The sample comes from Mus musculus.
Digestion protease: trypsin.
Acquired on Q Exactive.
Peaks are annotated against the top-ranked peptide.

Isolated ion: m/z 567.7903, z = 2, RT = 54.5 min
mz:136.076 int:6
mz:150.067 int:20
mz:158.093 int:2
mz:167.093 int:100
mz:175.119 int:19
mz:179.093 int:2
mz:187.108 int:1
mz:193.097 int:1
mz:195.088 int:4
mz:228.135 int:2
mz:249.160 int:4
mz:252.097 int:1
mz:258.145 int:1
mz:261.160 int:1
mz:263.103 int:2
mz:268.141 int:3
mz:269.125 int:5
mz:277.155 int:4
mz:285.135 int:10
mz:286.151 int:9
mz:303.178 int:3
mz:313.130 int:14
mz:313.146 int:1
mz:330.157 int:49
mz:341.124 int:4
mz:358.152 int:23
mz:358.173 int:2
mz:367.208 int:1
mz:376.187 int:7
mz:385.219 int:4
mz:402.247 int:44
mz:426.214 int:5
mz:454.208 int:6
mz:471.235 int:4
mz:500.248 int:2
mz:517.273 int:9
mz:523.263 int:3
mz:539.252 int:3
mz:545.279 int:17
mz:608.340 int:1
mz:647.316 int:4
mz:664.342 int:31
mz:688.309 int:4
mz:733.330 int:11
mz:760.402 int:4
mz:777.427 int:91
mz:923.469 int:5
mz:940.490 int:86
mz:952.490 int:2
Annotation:
Imm-Y	136.076
y1-NH3+	158.093
a1+	167.093
y1+	175.119
b1+	195.088
internal VQ	228.135
internal YL-CO	249.160
internal LF	261.160
internal FD	263.103
internal YL	277.155
y2-NH3+	286.151
y2+	303.178
a2+	330.157
b2+	358.152
internal LFD	376.187
y3-NH3+	385.219
y3+	402.247
b3+	471.235
y4-NH3+	500.248
y4+	517.273
internal YLFD	539.252
y5-NH3+	647.316
y5+	664.342
b5+	733.330
y6-NH3+	760.402
y6+	777.427
y7-NH3+	923.469
y7+	940.490
Leading candidate: [+57.0215]-HYLFDVQR
Certainty: 70%
Alternatives: H[+57.0215]YLFDVQR, probability 20%
The doubt is over which residue is modified.
Protein's organism: Mus musculus; Measured neutral mass: 1133.566 Da